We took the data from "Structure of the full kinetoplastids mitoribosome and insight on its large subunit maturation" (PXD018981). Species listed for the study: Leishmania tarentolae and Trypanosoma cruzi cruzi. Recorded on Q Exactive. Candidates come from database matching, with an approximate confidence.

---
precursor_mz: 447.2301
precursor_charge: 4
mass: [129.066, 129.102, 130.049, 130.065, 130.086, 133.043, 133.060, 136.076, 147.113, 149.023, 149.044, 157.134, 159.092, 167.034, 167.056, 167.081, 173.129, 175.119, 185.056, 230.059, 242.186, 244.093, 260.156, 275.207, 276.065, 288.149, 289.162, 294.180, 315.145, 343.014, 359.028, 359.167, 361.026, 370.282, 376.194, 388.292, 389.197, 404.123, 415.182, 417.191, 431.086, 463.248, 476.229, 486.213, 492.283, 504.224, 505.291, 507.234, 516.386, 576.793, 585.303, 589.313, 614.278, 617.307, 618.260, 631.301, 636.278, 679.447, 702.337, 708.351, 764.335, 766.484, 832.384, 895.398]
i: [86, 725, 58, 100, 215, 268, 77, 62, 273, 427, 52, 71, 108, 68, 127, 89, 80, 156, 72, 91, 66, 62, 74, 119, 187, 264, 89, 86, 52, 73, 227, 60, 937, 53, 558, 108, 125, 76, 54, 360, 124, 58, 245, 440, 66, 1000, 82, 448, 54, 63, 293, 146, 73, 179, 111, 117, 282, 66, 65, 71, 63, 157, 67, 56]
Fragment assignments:
mz,ion
147.11,y1
275.21,y2
388.29,y3
516.39,y4
679.45,y5
766.48,y6
505.29,y8^2+
585.30,y9^2+
288.15,b2
417.19,b3
504.22,b4
617.31,b5
129.10,y1-18
130.09,y1-17
370.28,y3-18
576.79,y9-17^2+
486.21,b4-18
260.16,a2
389.20,a3
476.23,a4
589.31,a5
404.12,internal-C[Carbamidomethyl]DQ
492.28,internal-SYKL
133.04,immonium C(cam)
136.08,immonium Y
Matches: {"RMESLC[Carbamidomethyl]DQSYKLKK": "99%"}
Mods: carbamidomethylation on C6
Elemental formula: C75H128N22O24S2
Calculated monoisotopic mass: 1784.8913 Da
Error: -0.0 ppm
Matched intensity: 49%